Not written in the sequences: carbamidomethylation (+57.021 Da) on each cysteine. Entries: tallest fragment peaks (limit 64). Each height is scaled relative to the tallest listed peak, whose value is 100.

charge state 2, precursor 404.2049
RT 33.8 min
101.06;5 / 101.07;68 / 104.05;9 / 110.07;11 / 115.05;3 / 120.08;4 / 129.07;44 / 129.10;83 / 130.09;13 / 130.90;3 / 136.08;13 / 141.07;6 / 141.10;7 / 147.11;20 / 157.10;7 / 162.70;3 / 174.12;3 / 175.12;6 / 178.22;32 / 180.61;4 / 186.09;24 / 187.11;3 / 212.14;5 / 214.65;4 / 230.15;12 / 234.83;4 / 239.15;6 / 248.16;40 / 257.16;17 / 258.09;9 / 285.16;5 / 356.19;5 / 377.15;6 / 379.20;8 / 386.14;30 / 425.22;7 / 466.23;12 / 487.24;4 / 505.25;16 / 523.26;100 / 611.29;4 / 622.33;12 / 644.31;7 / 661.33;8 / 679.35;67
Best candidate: GAGVGSMTK
Confidence in the match: high, 99%
Chemical formula: C32H58N10O12S; Calculated monoisotopic mass: 806.3956 Da; Precursor error: -0.5 ppm; Matched intensity: 75%; Bond coverage: 7 of 8; Protein match: Small ribosomal subunit protein eS19 (RPS19, P39019); Position in protein: 69-77; Protein's organism: Homo sapiens; Peptide ends: one end was not made by the enzyme; Residues the ladder does not order: G1-A2
Fragment assignments:
101.06;5 <?> / 101.07;68 <a(2)> / 104.05;9 <immonium M> / 110.07;11 <?> / 115.05;3 <?> / 120.08;4 <?> / 129.07;44 <b(2)> / 129.10;83 <y(1)-H2O> / 130.09;13 <y(1)-NH3> / 130.90;3 <?> / 136.08;13 <?> / 141.07;6 <?> / 141.10;7 <?> / 147.11;20 <y(1)> / 157.10;7 <internal-GV> / 162.70;3 <?> / 174.12;3 <?> / 175.12;6 <?> / 178.22;32 <?> / 180.61;4 <?> / 186.09;24 <b(3)> / 187.11;3 <?> / 212.14;5 <?> / 214.65;4 <?> / 230.15;12 <y(2)-H2O> / 234.83;4 <?> / 239.15;6 <?> / 248.16;40 <y(2)> / 257.16;17 <a(4)> / 258.09;9 <?> / 285.16;5 <b(4)> / 356.19;5 <?> / 377.15;6 <internal-GSMT> / 379.20;8 <y(3)> / 386.14;30 <?> / 425.22;7 <?> / 466.23;12 <y(4)> / 487.24;4 <?> / 505.25;16 <y(5)-H2O> / 523.26;100 <y(5)> / 611.29;4 <?> / 622.33;12 <y(6)> / 644.31;7 <?> / 661.33;8 <y(7)-H2O> / 679.35;67 <y(7)>

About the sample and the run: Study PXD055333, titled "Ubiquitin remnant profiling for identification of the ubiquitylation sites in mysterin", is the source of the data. The sample derives from Homo sapiens. Experimental condition: strain: HEK293T; material: cells; genotype: mysterin RING finger mutant (H4014N) overexpression; extract: K-ε-GG ubiquitin remnant peptide enrichment. Digestion was done with trypsin. Fragmentation: HCD; instrument: Orbitrap Fusion Lumos.